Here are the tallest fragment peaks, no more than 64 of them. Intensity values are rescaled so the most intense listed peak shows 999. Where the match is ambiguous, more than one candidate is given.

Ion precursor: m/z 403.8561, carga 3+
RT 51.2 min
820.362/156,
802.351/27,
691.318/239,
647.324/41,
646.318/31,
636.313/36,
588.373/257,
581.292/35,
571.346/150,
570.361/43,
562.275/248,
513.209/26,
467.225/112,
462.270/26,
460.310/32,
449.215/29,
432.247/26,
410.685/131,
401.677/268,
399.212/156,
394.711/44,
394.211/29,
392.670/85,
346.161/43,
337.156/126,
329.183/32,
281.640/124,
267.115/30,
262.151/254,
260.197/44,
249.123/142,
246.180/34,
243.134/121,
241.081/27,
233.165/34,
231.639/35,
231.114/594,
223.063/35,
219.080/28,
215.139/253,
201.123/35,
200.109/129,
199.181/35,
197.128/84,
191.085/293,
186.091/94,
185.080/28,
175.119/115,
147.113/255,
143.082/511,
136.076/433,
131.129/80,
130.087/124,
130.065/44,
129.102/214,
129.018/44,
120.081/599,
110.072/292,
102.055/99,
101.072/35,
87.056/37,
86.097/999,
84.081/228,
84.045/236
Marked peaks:
175.119: y1 +R
262.151: y2 +S
399.212: y3 +H
200.109: y3^2+
562.275: y4 +Y
281.640: y4^2+
691.318: y5 +E
346.161: y5^2+
820.362: y6 +E
410.685: y6^2+
467.225: y7^2+ +L
337.156: y5-H2O^2+
802.351: y6-H2O
401.677: y6-H2O^2+
102.055: a1
249.123: a2
215.139: internal LE-CO
243.134: internal LE
84.045: Imm-E-H2O
86.097: Imm-L/I
110.072: Imm-H
120.081: Imm-F
136.076: Imm-Y
Match: EFLEEYHSR - 0.99
PTMs: none
Molecular formula: C54H76N14O18
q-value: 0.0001
From protein: Queuine tRNA-ribosyltransferase (tgt, A0A7K1NYG5)
Protein positions: 361-369
Measured neutral mass: 1208.546 Da
Order not shown by the fragments: E1-F2

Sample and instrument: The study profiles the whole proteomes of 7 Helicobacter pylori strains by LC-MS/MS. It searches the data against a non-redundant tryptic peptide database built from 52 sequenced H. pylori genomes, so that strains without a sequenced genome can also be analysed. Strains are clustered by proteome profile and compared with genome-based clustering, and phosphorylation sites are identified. Sample conditions: organism: Helicobacter pylori. Proteins were subjected to digestion with trypsin.